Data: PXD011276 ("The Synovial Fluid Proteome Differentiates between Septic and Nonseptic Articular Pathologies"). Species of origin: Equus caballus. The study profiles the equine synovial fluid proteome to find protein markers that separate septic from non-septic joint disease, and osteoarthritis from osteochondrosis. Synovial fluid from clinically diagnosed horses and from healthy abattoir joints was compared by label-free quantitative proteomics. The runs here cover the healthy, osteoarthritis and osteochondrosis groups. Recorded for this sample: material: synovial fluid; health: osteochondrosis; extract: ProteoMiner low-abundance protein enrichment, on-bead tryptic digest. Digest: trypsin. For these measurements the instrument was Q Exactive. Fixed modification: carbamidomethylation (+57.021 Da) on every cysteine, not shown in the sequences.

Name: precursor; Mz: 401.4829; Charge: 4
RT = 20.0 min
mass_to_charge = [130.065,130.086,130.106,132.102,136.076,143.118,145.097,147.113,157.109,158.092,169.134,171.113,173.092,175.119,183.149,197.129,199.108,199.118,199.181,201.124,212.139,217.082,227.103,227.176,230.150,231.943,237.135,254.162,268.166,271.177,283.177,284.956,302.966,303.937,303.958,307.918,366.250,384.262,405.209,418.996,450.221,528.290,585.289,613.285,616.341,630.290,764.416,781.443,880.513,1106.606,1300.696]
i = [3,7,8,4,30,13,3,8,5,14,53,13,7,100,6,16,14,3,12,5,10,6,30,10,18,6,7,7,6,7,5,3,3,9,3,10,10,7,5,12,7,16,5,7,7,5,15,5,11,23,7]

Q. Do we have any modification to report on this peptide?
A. No modifications to list.

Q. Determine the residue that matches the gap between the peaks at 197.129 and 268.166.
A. Here the gap is 71.037, a match for alanine (A) with its residue mass of 71.037.

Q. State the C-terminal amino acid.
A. Arginine, R.

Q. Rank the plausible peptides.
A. {"PVATKPEVPRPQGAR": "very strong, 99%"}

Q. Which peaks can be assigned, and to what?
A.
ion	m/z
VA-CO internal	143.118
AT-CO internal	145.097
y1-H2O	157.109
y1-NH3	158.092
a2	169.134
VA internal	171.113
AT internal	173.092
y1	175.119
b2	197.129
PE-CO internal	199.108
TK-H2O internal	212.139
PE internal	227.103
TK internal	230.150
PR internal	254.162
b3	268.166
y5	528.290
y7-NH3	764.416
y7	781.443
y8	880.513
y10	1106.606